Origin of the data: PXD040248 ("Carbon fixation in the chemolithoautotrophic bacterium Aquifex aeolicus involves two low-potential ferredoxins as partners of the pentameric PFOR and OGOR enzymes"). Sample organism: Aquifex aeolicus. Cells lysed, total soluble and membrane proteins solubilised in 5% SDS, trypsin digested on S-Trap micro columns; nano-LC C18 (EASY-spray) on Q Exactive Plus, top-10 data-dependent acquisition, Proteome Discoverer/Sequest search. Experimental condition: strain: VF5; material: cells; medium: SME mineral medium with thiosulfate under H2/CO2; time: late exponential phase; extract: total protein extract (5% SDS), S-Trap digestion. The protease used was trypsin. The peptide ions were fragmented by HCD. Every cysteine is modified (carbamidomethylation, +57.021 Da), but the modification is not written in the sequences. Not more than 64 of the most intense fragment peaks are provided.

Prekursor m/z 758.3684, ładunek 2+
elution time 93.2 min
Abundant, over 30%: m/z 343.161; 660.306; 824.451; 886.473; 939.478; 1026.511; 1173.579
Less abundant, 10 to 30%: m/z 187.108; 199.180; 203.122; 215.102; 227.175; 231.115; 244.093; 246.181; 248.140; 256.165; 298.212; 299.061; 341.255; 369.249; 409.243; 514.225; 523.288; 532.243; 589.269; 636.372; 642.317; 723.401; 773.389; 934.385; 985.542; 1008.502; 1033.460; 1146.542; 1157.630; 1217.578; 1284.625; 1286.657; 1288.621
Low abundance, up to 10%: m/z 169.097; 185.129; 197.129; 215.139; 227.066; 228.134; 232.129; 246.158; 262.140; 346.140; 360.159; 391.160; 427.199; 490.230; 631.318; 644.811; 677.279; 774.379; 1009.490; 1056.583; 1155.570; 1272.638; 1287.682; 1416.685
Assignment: VDQFSDTSLNYVK [0.99]
Modified residues: none
Molecular formula: C67H102N16O24
Explained intensity: 45%
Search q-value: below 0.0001
Protein: 3-dehydroquinate dehydratase (aroD, O66440)
Residues: 31-43
Observed mass: 1514.722 Da
Residues whose order the peaks leave open: V1-D2, V12-K13
Annotation: a2 187.108 | b2 215.102 | internal LN 228.134 | internal DQ 244.093 | y2 246.181 | b3 343.161 | internal DQF 391.160 | y3 409.243 | b4 490.230 | y4 523.288 | y5 636.372 | y11-H2O++ 642.317 | y6 723.401 | y7 824.451 | y8 939.478 | y9-H2O 1008.502 | y9-NH3 1009.490 | y9 1026.511 | y10-H2O 1155.570 | y10 1173.579
Probable co-eluting peptide: ILAALVEQYHDDK, 2+, precursor 757.90. Ions: b2 227.175 | y2 262.140 | b3 298.212 | b4 369.249 | y4 514.225 | y7 934.385 | y8 1033.460 | y9 1146.542 | y10 1217.578 | y11 1288.621